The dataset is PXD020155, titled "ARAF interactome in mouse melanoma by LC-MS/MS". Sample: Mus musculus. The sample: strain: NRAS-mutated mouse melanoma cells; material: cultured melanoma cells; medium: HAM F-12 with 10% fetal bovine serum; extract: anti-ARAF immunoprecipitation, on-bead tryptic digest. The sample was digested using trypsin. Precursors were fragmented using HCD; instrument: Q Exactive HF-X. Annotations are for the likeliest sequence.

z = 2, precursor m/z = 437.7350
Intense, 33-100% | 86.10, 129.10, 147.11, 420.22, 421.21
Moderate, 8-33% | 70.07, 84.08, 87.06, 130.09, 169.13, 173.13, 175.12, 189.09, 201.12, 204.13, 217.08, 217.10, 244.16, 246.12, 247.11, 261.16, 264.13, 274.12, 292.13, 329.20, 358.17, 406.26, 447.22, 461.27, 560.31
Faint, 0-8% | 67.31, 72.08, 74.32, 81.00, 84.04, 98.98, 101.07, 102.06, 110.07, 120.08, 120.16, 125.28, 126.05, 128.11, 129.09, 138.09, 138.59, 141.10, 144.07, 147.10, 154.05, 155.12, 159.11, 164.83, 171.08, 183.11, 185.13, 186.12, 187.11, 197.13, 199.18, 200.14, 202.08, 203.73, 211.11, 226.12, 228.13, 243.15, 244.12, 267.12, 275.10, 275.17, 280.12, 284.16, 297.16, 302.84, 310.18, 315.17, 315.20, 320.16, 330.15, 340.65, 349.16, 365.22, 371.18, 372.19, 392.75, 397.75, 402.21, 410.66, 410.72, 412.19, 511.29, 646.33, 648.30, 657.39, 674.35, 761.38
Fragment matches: 84.04 = imm. E-H2O; 84.08 = imm. K-NH3; 86.10 = imm. L/I; 87.06 = imm. N; 102.06 = imm. E; 129.10 = y1-H2O; 130.09 = y1-NH3; 147.11 = y1; 173.13 = a2; 183.11 = b2-H2O; 201.12 = b2; 243.15 = y2-H2O; 244.12 = y2-NH3; 261.16 = y2; 297.16 = b3-H2O; 315.17 = b3; 372.19 = y3-H2O; 447.22 = y4; 560.31 = y5; 674.35 = y6; 761.38 = y7
Sequence: LSNLGENK
ID confidence: very high, 99%
Also possible: none in contention
Chemical formula: C36H63N11O14
Calculated monoisotopic mass: 873.4556 Da
Mass error: -0.2 ppm
Intensity explained: 34%
Bonds covered: 6 of 7
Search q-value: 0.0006
Protein match: Roquin-2 (Rc3h2, P0C090)
Precursor neutral mass: 873.455 Da
Order not fixed by the main ion series: G5-E6